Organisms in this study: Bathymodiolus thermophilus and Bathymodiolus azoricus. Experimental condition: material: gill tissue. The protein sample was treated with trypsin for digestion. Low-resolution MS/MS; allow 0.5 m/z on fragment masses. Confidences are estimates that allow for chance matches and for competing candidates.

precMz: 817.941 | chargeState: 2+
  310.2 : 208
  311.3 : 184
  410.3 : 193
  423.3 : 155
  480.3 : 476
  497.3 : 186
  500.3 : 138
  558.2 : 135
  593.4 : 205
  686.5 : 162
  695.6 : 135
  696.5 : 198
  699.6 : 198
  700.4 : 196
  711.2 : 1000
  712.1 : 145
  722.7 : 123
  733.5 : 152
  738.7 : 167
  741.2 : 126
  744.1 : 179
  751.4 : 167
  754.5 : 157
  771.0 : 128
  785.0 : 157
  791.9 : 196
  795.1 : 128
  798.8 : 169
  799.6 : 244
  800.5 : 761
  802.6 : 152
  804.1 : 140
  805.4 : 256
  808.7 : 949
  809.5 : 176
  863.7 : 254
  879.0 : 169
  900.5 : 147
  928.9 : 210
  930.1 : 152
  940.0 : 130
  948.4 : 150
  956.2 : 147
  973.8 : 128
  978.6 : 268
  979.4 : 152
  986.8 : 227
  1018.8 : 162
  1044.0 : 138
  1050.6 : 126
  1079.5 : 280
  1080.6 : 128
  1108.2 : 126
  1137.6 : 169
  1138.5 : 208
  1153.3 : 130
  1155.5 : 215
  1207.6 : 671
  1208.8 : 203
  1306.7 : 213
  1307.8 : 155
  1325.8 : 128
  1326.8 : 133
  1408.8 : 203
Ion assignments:
y2 +YK: 310.2
y3 +I: 423.3
y4 +G: 480.3
y5 +I: 593.4
y8 +NGV: 863.7
y9 +D: 978.6
y10 +T: 1079.5
y11 +Q: 1207.6
y12 +V: 1306.7
b11: 1155.5
b13 +GI: 1325.8
b4-H2O: 410.3
b11-H2O: 1137.6
precursor-H2O^2: 808.7
y9 isotope: 979.4
y10 isotope: 1080.6
y11 isotope: 1208.8
y12 isotope: 1307.8
b13 isotope: 1326.8
Peptide: VQTVQTDNGVIGIYK
ID confidence: confident
Other contenders: nothing close
Formula: C72H119N19O24; Intensity explained: 37%; Bonds covered: 9 of 14; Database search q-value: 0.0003